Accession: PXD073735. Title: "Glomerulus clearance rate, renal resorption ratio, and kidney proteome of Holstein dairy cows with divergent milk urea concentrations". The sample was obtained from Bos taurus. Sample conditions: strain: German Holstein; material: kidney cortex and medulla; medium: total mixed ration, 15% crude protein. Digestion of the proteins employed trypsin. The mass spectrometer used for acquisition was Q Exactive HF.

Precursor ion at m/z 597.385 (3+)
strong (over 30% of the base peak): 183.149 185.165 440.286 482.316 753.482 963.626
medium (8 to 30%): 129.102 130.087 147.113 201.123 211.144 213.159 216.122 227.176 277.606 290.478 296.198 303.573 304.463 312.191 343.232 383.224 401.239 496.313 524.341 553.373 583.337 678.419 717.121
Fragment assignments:
  147.11 y1 +K
  343.23 y3 +PV
  440.29 y4 +P
  553.37 y5 +L
  753.48 y7 +SL
  963.63 y9 +PL
  482.32 y9(2+)
  213.16 b2 +IV
  401.24 b4 +TS
  129.10 y1-H2O
  130.09 y1-NH3
  296.20 b3-H2O
  383.22 b4-H2O
  496.31 b5-H2O
  185.17 a2
  183.15 IP-CO internal
  201.12 VT internal
  211.14 IP internal
  227.18 LL internal
  524.34 PLSLL internal
Best candidate: IVTSLLSIPLSLLPPVK 99%
PTMs: none; Calculated mass: 1789.1329 Da; Explained intensity: 82%; Backbone bonds with an ion: 8 of 16; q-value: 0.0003; Protein match: Glycerol kinase 5 (GK5, Q08D86); Residues: 233-249; Observed mass: 1789.133 Da; Residues whose order the peaks leave open: I1-V2, T3-S4, L5-I8, P9-L10, S11-L12, P15-V16